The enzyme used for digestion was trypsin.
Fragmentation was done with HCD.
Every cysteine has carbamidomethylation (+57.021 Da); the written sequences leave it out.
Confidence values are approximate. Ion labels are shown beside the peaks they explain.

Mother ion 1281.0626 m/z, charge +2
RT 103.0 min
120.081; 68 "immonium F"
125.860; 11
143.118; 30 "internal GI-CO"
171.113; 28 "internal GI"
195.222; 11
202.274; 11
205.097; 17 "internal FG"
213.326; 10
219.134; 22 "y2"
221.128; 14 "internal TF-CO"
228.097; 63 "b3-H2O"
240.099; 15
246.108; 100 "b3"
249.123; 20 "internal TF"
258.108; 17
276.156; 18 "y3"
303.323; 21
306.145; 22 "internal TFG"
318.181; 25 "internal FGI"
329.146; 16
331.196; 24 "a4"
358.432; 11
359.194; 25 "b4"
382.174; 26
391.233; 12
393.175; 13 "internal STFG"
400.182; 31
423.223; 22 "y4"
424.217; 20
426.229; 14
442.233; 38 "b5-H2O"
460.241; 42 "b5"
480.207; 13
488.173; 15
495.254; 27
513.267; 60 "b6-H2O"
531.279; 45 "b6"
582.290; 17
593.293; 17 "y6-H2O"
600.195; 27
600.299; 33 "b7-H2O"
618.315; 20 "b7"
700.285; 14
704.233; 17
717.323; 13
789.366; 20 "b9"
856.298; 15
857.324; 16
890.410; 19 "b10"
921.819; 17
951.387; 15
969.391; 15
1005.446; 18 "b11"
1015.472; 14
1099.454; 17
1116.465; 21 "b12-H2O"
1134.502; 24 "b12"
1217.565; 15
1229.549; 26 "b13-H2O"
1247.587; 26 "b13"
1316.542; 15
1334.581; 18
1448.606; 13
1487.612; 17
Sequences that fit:
#1 SSALTASGNTDELSGNNDESSTFGIS (very high, 99%)
Mods: none
Elemental formula: C102H161N29O48
Monoisotopic mass: 2560.1049 Da
Error: +2.3 ppm
Share of listed intensity explained: 62%
Cleavages seen: 13 of 25
Measured neutral mass: 2560.111 Da
Cleavage: one end was not made by the enzyme
Residues whose order the peaks leave open: S1-A3, G8-N9, S14-T22, I25-S26